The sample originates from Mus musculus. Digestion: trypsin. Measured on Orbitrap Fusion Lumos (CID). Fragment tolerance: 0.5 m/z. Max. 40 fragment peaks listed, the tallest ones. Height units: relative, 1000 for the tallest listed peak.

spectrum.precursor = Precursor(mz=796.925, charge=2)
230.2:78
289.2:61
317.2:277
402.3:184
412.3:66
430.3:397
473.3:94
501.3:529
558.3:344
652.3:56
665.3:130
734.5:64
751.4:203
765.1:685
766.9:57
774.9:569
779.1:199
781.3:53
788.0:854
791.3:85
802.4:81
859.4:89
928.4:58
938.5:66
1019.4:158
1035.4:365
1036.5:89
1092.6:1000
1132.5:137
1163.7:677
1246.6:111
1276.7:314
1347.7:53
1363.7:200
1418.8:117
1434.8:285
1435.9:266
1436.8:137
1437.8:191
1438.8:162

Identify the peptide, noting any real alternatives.
[+229.1629]-SLAGPFGC[+57.0215]LNTAR
Probability correct: 0.99

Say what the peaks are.
- y10+, 1092.6
- precursor-H2O++, 788.0
- y11+, 1163.7
- b3+, 501.3
- b2+, 430.3
- y9+, 1035.4
- b4+, 558.3
- y12+, 1276.7
- b1+, 317.2
- a2+, 402.3
- b8+, 1019.4
- b9+, 1132.5
- b12+, 1418.8
- b10+, 1246.6
- a3+, 473.3
- b7+, 859.4
- y9+ isotope, 1036.5
- y7+, 791.3
- b6+, 802.4
- y8+, 938.5
- b2-H2O+, 412.3
- y6+, 734.5
- a1+, 289.2
- b11+, 1347.7

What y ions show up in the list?
y6, y7, y8, y9, y10, y11 and y12.